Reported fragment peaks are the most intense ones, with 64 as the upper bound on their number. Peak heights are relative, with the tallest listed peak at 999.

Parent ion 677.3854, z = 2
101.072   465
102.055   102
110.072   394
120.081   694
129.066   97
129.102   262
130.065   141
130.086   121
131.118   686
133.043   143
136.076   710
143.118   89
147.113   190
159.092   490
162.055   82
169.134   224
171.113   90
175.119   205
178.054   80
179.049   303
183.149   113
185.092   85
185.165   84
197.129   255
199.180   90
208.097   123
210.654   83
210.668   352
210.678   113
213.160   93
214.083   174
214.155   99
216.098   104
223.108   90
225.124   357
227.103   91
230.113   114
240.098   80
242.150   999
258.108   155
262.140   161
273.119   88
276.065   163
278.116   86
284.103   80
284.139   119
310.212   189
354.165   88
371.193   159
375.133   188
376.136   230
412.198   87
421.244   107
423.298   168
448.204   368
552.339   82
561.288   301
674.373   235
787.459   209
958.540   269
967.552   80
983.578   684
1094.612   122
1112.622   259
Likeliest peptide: LQEPVLLLGEDK (99%)
Theoretical neutral mass: 1352.7551 Da; Precursor mass error: +0.8 ppm; Matched intensity: 40%; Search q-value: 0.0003; From protein: Small ribosomal subunit protein uS9 (BOX15_Mlig004052g1, A0A267DZ37)
Labelled peaks:
101.072   465 [imm Q]
102.055   102 [imm E]
110.072   394 [none]
120.081   694 [none]
129.066   97 [none]
129.102   262 [y1-H2O]
130.065   141 [none]
130.086   121 [y1-NH3]
131.118   686 [none]
133.043   143 [none]
136.076   710 [none]
143.118   89 [none]
147.113   190 [y1]
159.092   490 [none]
162.055   82 [none]
169.134   224 [none]
171.113   90 [none]
175.119   205 [none]
178.054   80 [none]
179.049   303 [none]
183.149   113 [none]
185.092   85 [none]
185.165   84 [none]
197.129   255 [none]
199.180   90 [none]
208.097   123 [none]
210.654   83 [none]
210.668   352 [none]
210.678   113 [none]
213.160   93 [none]
214.083   174 [none]
214.155   99 [a2]
216.098   104 [none]
223.108   90 [none]
225.124   357 [b2-NH3]
227.103   91 [none]
230.113   114 [none]
240.098   80 [none]
242.150   999 [b2]
258.108   155 [none]
262.140   161 [y2]
273.119   88 [none]
276.065   163 [none]
278.116   86 [none]
284.103   80 [none]
284.139   119 [none]
310.212   189 [int(PVL)]
354.165   88 [b3-NH3]
371.193   159 [b3]
375.133   188 [none]
376.136   230 [none]
412.198   87 [none]
421.244   107 [none]
423.298   168 [int(PVLL)]
448.204   368 [y4]
552.339   82 [none]
561.288   301 [y5]
674.373   235 [y6]
787.459   209 [y7]
958.540   269 [none]
967.552   80 [none]
983.578   684 [y9]
1094.612   122 [y10-H2O]
1112.622   259 [y10]

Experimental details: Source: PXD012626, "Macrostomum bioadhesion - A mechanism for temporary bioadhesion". Sampled organism(s): Macrostomum lignano. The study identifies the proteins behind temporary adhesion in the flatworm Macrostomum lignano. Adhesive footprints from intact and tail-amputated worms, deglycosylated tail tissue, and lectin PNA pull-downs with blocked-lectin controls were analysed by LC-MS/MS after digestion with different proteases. Recorded for this sample: strain: DV1; material: tail tissue; extract: deglycosylated. Proteins were subjected to digestion with trypsin. MS instrument: Q Exactive | fragmentation: HCD.